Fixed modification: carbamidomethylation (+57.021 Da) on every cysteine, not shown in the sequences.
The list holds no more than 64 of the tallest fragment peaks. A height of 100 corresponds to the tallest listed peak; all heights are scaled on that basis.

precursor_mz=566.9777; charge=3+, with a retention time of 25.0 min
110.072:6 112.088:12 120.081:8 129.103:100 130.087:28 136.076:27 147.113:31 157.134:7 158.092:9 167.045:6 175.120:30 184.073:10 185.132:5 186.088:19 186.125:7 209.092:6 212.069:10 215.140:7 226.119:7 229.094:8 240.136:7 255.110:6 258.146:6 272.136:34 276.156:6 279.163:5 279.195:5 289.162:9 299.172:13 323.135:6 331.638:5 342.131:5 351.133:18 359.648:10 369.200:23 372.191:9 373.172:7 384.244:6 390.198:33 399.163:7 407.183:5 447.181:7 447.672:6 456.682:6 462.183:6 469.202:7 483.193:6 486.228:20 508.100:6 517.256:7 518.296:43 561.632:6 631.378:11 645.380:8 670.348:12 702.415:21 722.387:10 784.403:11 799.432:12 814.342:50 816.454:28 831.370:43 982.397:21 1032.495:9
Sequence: NNKELANVNAIKNEK
Estimated probability: 0.99
Formula: C71H123N23O25; Theoretical neutral mass: 1697.9060 Da; Cleavages seen: 11 of 14; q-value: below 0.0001; Observed mass: 1697.911 Da
Ion assignments: y1 = 147.113, y2 = 276.156, y3 = 390.198, y4 = 518.296, y5 = 631.378, y6 = 702.415, y7 = 816.454, b2 = 229.094, b4 = 486.228, b6 = 670.348, b7 = 784.403, y1-H2O = 129.103, y1-NH3 = 130.087, y2-H2O = 258.146, y3-H2O = 372.191, y3-NH3 = 373.172, y7-NH3 = 799.432, b2-NH3 = 212.069, b4-NH3 = 469.202, internal LAN = 299.172

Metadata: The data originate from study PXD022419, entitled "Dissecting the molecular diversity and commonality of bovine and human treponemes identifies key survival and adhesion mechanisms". Recorded for this sample: material: cell pellet. The protein sample was treated with trypsin for digestion. Acquisition instrument: Q Exactive.